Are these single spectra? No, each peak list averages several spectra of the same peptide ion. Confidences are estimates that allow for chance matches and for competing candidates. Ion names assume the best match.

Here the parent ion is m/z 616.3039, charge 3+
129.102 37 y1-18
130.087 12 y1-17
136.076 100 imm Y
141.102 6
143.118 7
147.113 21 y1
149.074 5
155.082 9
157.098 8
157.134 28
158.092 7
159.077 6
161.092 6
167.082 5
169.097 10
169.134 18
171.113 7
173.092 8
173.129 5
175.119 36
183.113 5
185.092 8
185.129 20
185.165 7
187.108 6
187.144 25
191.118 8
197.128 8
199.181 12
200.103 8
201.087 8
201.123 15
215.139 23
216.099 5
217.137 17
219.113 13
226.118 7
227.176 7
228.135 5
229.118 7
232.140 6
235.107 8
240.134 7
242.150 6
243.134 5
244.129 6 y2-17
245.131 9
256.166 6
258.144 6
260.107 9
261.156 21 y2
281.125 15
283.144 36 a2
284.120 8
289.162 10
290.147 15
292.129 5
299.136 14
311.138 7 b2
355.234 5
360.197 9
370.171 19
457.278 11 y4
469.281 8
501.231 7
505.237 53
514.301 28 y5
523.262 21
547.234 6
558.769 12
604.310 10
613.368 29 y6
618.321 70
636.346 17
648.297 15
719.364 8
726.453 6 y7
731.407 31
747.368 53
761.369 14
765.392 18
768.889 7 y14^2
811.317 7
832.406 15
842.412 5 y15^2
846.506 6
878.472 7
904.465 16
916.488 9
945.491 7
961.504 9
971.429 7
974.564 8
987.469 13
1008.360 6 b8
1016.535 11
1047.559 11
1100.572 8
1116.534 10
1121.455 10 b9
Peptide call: YFDEDHSNLIVGPVNK
Probability correct: 99%
Elemental formula: C83H123N21O27
Cleavages seen: 9 of 15
Order taken from the database: D3-N8, P13-V14

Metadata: The specimen is from Escherichia coli. The peptide ions were fragmented by HCD.